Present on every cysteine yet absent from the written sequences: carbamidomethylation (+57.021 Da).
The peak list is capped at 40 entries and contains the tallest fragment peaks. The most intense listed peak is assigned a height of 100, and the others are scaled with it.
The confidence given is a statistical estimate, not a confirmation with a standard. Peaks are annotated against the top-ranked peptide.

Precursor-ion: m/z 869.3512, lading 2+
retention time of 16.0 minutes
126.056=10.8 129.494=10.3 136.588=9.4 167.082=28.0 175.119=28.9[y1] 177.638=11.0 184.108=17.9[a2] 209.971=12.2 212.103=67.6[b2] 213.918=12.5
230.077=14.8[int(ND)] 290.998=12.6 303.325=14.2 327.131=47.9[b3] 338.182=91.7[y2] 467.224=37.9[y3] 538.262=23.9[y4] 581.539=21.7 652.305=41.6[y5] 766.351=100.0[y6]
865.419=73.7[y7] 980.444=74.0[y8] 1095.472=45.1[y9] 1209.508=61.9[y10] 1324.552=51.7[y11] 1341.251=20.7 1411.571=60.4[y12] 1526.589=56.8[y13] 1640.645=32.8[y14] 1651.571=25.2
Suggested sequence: PNDSDNDDVNNAEYR, probability 99%
Formula: C68H100N22O32
Monoisotopic mass: 1736.6874 Da
Mass error: +0.3 ppm
Matched intensity: 83%
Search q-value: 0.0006
Order not fixed by the main ion series: none

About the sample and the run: Digest: trypsin. MS/MS fragmentation: HCD.